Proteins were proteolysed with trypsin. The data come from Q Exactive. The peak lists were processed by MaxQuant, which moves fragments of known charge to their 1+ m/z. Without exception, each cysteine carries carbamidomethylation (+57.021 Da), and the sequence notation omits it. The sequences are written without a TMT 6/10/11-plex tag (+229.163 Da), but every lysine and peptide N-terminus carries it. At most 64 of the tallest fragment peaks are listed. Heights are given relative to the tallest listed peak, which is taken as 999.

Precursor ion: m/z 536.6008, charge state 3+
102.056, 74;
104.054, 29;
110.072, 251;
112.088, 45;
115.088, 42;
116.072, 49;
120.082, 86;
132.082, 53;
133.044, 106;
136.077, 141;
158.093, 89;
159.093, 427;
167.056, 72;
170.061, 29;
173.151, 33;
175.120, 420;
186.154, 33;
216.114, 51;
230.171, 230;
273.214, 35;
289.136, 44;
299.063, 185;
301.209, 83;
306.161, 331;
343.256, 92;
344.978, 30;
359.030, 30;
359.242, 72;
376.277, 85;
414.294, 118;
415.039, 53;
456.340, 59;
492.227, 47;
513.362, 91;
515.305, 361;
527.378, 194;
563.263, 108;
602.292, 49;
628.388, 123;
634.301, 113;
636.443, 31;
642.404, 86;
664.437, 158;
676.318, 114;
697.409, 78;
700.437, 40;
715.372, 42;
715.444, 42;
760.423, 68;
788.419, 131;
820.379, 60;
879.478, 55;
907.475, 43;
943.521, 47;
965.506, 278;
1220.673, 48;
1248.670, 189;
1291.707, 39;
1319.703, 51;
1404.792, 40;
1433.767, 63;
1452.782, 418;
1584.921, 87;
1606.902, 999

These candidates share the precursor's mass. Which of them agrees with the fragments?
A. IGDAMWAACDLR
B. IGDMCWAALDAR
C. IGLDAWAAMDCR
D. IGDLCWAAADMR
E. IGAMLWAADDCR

IGDLCWAAADMR, labeled D. How many b and y ions match? 5 for A, 3 for B, 4 for C, 10 for D and 3 for E.

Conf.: confident, 99%
Peak assignments: 104.054 Imm-M | 112.088 Imm-R-NH3 | 133.044 Imm-C(cam) | 158.093 y1-NH3 | 159.093 Imm-W | 175.120 y1 | 230.171 cleaved tag | 289.136 y2-NH3 | 306.161 y2 | 343.256 b1 | 492.227 y4 | 515.305 b3 | 563.263 y5 | 628.388 b4 | 634.301 y6 | 760.423 a5 | 788.419 b5 | 820.379 y7